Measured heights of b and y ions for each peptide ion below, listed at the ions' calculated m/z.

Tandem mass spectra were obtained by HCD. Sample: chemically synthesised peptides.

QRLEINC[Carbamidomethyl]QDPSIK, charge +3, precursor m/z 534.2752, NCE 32
mz=444.282 int=1.000 <y4>
mz=527.294 int=0.817 <b4>
mz=640.378 int=0.386 <b5>
mz=754.421 int=0.287 <b6>
mz=559.309 int=0.252 <y5>
mz=847.398 int=0.220 <y7>
mz=687.367 int=0.178 <y6>
mz=147.113 int=0.149 <y1>
mz=260.197 int=0.090 <y2>
mz=457.729 int=0.089 <b7++>
mz=961.441 int=0.086 <y8>
mz=347.229 int=0.080 <y3>
mz=377.714 int=0.070 <b6++>
mz=285.167 int=0.066 <b2>
mz=424.203 int=0.065 <y7++>
mz=264.150 int=0.050 <b4++>
mz=398.251 int=0.049 <b3>
mz=914.451 int=0.037 <b7>
mz=222.644 int=0.029 <y4++>
mz=481.224 int=0.017 <y8++>
mz=320.692 int=0.017 <b5++>
mz=1157.537 int=0.015 <b9>
mz=1042.510 int=0.007 <b8>

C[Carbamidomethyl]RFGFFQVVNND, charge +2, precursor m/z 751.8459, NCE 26
mz=1042.493 int=1.000 <b8>
mz=1141.561 int=0.944 <b9>
mz=943.424 int=0.602 <b7>
mz=472.216 int=0.457 <b7++>
mz=362.131 int=0.385 <y3>
mz=521.750 int=0.379 <b8++>
mz=1255.604 int=0.284 <b10>
mz=248.088 int=0.278 <y2>
mz=815.366 int=0.228 <b6>
mz=668.297 int=0.188 <b5>
mz=461.199 int=0.140 <y4>
mz=685.327 int=0.108 <b11++>
mz=571.284 int=0.070 <b9++>
mz=317.139 int=0.066 <b2>
mz=628.306 int=0.060 <b10++>
mz=560.267 int=0.051 <y5>
mz=464.207 int=0.045 <b3>
mz=688.326 int=0.042 <y6>
mz=521.229 int=0.030 <b4>

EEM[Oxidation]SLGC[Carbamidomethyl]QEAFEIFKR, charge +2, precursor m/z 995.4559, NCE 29
mz=1384.668 int=1.000 <y11>
mz=450.282 int=0.315 <y3>
mz=1039.557 int=0.234 <y8>
mz=175.119 int=0.233 <y1>
mz=910.515 int=0.218 <y7>
mz=1167.616 int=0.217 <y9>
mz=866.413 int=0.209 <y14++>
mz=563.366 int=0.197 <y4>
mz=1327.646 int=0.182 <y10>
mz=692.838 int=0.166 <y11++>
mz=1584.784 int=0.149 <y13>
mz=692.409 int=0.125 <y5>
mz=303.214 int=0.110 <y2>
mz=839.477 int=0.105 <y6>
mz=792.896 int=0.103 <y13++>
mz=1497.752 int=0.101 <y12>
mz=406.128 int=0.094 <b3>
mz=493.160 int=0.068 <b4>

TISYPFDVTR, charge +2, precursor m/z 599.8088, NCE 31
mz=984.479 int=1.000 <y8>
mz=734.383 int=0.861 <y6>
mz=215.139 int=0.541 <b2>
mz=367.695 int=0.275 <y6++>
mz=302.171 int=0.220 <b3>
mz=897.446 int=0.146 <y7>
mz=375.235 int=0.103 <y3>
mz=637.330 int=0.053 <y5>
mz=449.227 int=0.053 <y7++>
mz=175.119 int=0.050 <y1>
mz=490.262 int=0.039 <y4>
mz=276.167 int=0.016 <y2>
mz=465.234 int=0.009 <b4>
mz=1097.563 int=0.007 <y9>

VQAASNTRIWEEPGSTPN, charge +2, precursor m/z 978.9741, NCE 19
mz=230.114 int=1.000 <y2>
mz=572.267 int=0.825 <y6>
mz=1385.681 int=0.590 <b12>
mz=1386.665 int=0.439 <y12>
mz=1727.835 int=0.387 <b16>
mz=864.421 int=0.178 <b16++>
mz=331.161 int=0.177 <y3>
mz=1256.638 int=0.164 <b11>
mz=1729.814 int=0.149 <y16>
mz=701.310 int=0.133 <y7>
mz=941.516 int=0.109 <b9>
mz=1127.596 int=0.106 <b10>
mz=865.411 int=0.092 <y16++>
mz=1626.787 int=0.089 <b15>
mz=228.134 int=0.072 <b2>
mz=828.432 int=0.058 <b8>
mz=299.171 int=0.057 <b3>
mz=830.353 int=0.057 <y8>
mz=1016.432 int=0.057 <y9>
mz=813.897 int=0.046 <b15++>
mz=1539.755 int=0.033 <b14>
mz=370.208 int=0.032 <b4>
mz=693.344 int=0.031 <b12++>
mz=1500.708 int=0.031 <y13>
mz=1587.740 int=0.028 <y14>
mz=770.381 int=0.023 <b14++>
mz=1658.777 int=0.019 <y15>
mz=693.836 int=0.018 <y12++>
mz=1285.617 int=0.017 <y11>
mz=741.870 int=0.017 <b13++>
mz=1482.734 int=0.013 <b13>
mz=672.331 int=0.013 <b7>
mz=418.193 int=0.012 <y4>
mz=457.241 int=0.012 <b5>
mz=133.061 int=0.010 <y1>
mz=912.947 int=0.009 <b17++>
mz=571.283 int=0.008 <b6>
mz=475.215 int=0.008 <y5>

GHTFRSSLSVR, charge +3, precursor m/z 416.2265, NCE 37
mz=526.796 int=1.000 <y9++>
mz=195.088 int=0.966 <b2>
mz=175.119 int=0.870 <y1>
mz=648.367 int=0.509 <y6>
mz=476.272 int=0.324 <y8++>
mz=361.219 int=0.317 <y3>
mz=561.336 int=0.196 <y5>
mz=474.303 int=0.128 <y4>
mz=402.738 int=0.079 <y7++>
mz=296.135 int=0.072 <b3>
mz=274.187 int=0.071 <y2>

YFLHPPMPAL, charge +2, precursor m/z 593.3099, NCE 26
mz=886.428 int=1.000 <b7>
mz=300.192 int=0.467 <y3>
mz=1054.518 int=0.357 <b9>
mz=875.481 int=0.303 <y8>
mz=132.102 int=0.200 <y1>
mz=625.338 int=0.164 <y6>
mz=492.244 int=0.145 <b8++>
mz=443.718 int=0.140 <b7++>
mz=561.282 int=0.137 <b4>
mz=311.139 int=0.066 <b2>

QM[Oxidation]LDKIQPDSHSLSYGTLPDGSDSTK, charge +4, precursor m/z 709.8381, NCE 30
mz=806.353 int=1.000 <y8>
mz=403.680 int=0.589 <y8++>
mz=594.273 int=0.205 <y6>
mz=710.018 int=0.172 <b19+++>
mz=709.300 int=0.156 <y7>
mz=959.454 int=0.070 <b17++>
mz=908.930 int=0.063 <b16++>
mz=873.450 int=0.061 <b7>
mz=919.437 int=0.057 <y9>
mz=460.222 int=0.056 <y9++>
mz=335.193 int=0.041 <y3>
mz=147.113 int=0.039 <y1>
mz=798.888 int=0.037 <b14++>
mz=698.830 int=0.033 <b12++>
mz=755.372 int=0.032 <b13++>
mz=1077.506 int=0.031 <y11>
mz=880.420 int=0.030 <b15++>
mz=632.307 int=0.030 <b5>
mz=606.289 int=0.029 <b16+++>
mz=903.429 int=0.017 <y25+++>
mz=450.219 int=0.016 <y4>
mz=276.101 int=0.015 <b2>
mz=854.417 int=0.013 <y24+++>
mz=532.928 int=0.013 <b14+++>
mz=248.160 int=0.012 <y2>
mz=537.251 int=0.011 <y5>
mz=389.185 int=0.006 <b3>

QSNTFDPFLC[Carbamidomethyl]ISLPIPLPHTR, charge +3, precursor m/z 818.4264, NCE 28
mz=930.552 int=1.000 <y8>
mz=720.415 int=0.488 <y6>
mz=880.998 int=0.161 <y15++>
mz=1130.668 int=0.150 <y10>
mz=510.278 int=0.149 <y4>
mz=360.711 int=0.132 <y6++>
mz=1050.489 int=0.103 <b9>
mz=693.284 int=0.075 <b6>
mz=1043.636 int=0.073 <y9>
mz=465.780 int=0.071 <y8++>
mz=216.098 int=0.061 <b2>
mz=175.119 int=0.052 <y1>
mz=1012.045 int=0.050 <y17++>
mz=937.405 int=0.050 <b8>
mz=1210.520 int=0.046 <b10>
mz=578.257 int=0.031 <b5>
mz=1243.752 int=0.030 <y11>
mz=255.643 int=0.030 <y4++>
mz=1403.783 int=0.019 <y12>
mz=1163.107 int=0.017 <y20++>
mz=522.322 int=0.016 <y9++>
mz=1062.569 int=0.015 <y18++>
mz=702.395 int=0.015 <y12++>
mz=833.499 int=0.013 <y7>
mz=431.188 int=0.010 <b4>

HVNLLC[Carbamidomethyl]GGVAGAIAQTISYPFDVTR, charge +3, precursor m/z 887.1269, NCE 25
mz=984.479 int=1.000 <y8>
mz=734.383 int=0.872 <y6>
mz=575.295 int=0.808 <b12++>
mz=897.446 int=0.561 <y7>
mz=781.909 int=0.538 <b16++>
mz=1097.563 int=0.407 <y9>
mz=539.777 int=0.394 <b11++>
mz=1149.583 int=0.350 <b12>
mz=631.837 int=0.339 <b13++>
mz=1198.610 int=0.296 <y10>
mz=1262.667 int=0.252 <b13>
mz=667.356 int=0.249 <b14++>
mz=950.488 int=0.160 <b9>
mz=1333.704 int=0.159 <b14>
mz=1326.669 int=0.158 <y11>
mz=1021.525 int=0.146 <b10>
mz=1397.706 int=0.143 <y12>
mz=1098.560 int=0.134 <y21++>
mz=881.967 int=0.111 <b18++>
mz=577.346 int=0.096 <b5>
mz=475.747 int=0.087 <b9++>
mz=731.385 int=0.086 <b15++>
mz=511.266 int=0.083 <b10++>
mz=276.167 int=0.079 <y2>
mz=737.376 int=0.075 <b6>
mz=851.419 int=0.070 <b8>
mz=838.451 int=0.069 <b17++>
mz=1078.546 int=0.065 <b11>
mz=367.695 int=0.050 <y6++>
mz=375.235 int=0.048 <y3>
mz=175.119 int=0.048 <y1>
mz=237.135 int=0.044 <b2>
mz=663.838 int=0.038 <y11++>
mz=1461.763 int=0.034 <b15>
mz=699.357 int=0.034 <y12++>
mz=464.262 int=0.032 <b4>
mz=449.227 int=0.032 <y7++>
mz=637.330 int=0.020 <y5>

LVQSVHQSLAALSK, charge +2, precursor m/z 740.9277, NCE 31
mz=234.145 int=1.000 <y2>
mz=1134.627 int=0.474 <b11>
mz=1140.637 int=0.469 <y11>
mz=147.113 int=0.455 <y1>
mz=634.852 int=0.411 <y12++>
mz=213.160 int=0.358 <b2>
mz=817.478 int=0.344 <y8>
mz=347.229 int=0.343 <y3>
mz=689.419 int=0.331 <y7>
mz=1063.589 int=0.304 <b10>
mz=341.218 int=0.232 <b3>
mz=418.266 int=0.231 <y4>
mz=992.552 int=0.206 <b9>
mz=664.378 int=0.197 <b6>
mz=684.386 int=0.195 <y13++>
mz=1268.696 int=0.193 <y12>
mz=879.468 int=0.167 <b8>
mz=1053.605 int=0.164 <y10>
mz=489.303 int=0.163 <y5>
mz=428.250 int=0.147 <b4>
mz=792.436 int=0.143 <b7>
mz=532.298 int=0.143 <b10++>
mz=477.772 int=0.123 <y9++>
mz=570.822 int=0.121 <y11++>
mz=1247.711 int=0.113 <b12>
mz=602.387 int=0.107 <y6>